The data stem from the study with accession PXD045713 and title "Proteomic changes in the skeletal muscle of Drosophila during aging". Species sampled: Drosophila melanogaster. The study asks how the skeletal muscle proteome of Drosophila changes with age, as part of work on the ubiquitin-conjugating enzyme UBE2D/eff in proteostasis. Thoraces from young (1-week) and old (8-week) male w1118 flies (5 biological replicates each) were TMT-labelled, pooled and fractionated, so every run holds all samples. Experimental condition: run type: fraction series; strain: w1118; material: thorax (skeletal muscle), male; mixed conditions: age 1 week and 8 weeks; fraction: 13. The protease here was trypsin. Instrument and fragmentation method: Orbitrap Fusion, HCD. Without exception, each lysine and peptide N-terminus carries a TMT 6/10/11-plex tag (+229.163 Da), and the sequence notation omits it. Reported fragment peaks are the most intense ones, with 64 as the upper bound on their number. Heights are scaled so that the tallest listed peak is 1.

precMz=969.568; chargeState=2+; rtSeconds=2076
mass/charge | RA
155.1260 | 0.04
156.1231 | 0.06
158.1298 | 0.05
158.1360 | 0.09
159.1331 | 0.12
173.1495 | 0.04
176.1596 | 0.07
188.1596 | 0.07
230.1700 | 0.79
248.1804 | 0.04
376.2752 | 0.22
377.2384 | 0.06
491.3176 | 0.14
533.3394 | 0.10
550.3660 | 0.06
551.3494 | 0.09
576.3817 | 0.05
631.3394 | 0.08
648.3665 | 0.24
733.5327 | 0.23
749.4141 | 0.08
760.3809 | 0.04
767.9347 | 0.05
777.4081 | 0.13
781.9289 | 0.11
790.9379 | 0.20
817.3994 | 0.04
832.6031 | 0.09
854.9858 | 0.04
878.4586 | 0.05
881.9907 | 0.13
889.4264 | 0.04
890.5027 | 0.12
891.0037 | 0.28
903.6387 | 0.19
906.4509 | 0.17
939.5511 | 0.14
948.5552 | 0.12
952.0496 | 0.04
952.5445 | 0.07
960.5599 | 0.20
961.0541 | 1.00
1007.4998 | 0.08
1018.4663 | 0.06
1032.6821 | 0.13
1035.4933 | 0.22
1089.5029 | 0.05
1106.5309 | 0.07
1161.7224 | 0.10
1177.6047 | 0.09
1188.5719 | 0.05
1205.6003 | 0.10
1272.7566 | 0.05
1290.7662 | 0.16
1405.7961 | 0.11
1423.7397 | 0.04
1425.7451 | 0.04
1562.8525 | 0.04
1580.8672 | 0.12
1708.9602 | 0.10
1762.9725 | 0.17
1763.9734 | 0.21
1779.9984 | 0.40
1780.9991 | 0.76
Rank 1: FRDEEEAVKK (99%)
Modifications: only the fixed ones | Formula: C78[13C]12H147N18[15N]3O25 | Monoisotopic mass: 1937.1191 Da | Matched intensity: 56% | Bond coverage: 9 of 9 | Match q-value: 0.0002 | Species: Drosophila melanogaster | Observed mass: 1937.121 Da
Assignments: 376.28: y1 | 733.53: y2 | 832.60: y3 | 903.64: y4 | 1032.68: y5 | 1161.72: y6 | 1290.77: y7 | 1405.80: y8 | 377.24: b1 | 533.34: b2 | 648.37: b3 | 777.41: b4 | 906.45: b5 | 1035.49: b6 | 1106.53: b7 | 1205.60: b8 | 1562.85: b9 | 781.93: b9^2+ | 1272.76: y7-H2O | 631.34: b3-NH3 | 760.38: b4-NH3 | 889.43: b5-NH3 | 1018.47: b6-NH3 | 1089.50: b7-NH3 | 1188.57: b8-NH3 | 749.41: a4 | 878.46: a5 | 1007.50: a6 | 1177.60: a8 | 960.56: parent-H2O^2+ | 961.05: parent-NH3^2+ | 230.17: intact tag